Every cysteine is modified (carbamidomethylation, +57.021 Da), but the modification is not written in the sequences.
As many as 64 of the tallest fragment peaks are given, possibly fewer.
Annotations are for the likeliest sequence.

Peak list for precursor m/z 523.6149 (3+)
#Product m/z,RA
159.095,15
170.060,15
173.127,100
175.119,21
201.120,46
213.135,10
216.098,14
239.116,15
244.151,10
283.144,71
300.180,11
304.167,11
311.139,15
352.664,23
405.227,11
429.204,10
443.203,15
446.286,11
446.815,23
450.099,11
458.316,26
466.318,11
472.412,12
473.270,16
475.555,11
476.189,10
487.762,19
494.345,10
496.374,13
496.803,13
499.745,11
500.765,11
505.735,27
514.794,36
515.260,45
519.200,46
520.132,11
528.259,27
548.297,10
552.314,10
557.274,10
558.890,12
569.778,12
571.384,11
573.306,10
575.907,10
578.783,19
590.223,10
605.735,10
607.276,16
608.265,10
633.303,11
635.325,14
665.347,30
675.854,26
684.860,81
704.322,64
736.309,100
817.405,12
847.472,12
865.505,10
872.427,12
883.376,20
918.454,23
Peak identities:
175.119  y1 +R
704.322  y6
352.664  y6^2
817.405  y7 +L
918.454  y8 +T
528.259  y9^2 +H
578.783  y10^2 +T
635.325  y11^2 +L
684.860  y12^2 +V
569.778  y10-18^2
675.854  y12-18^2
173.127  a2
Shortlist:
1. SLVLTHTLPSDTER, 99%
Molecular formula: C67H113N19O24
Explained intensity: 31%
Cleavages seen: 8 of 13
Protein's organism: Toxoplasma gondii
Measured neutral mass: 1567.823 Da
Order not shown by the fragments: S1-L2, P9-E13

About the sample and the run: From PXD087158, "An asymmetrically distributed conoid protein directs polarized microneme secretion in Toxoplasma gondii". The analysed material came from Toxoplasma gondii ME49. The proteins underwent trypsin digestion.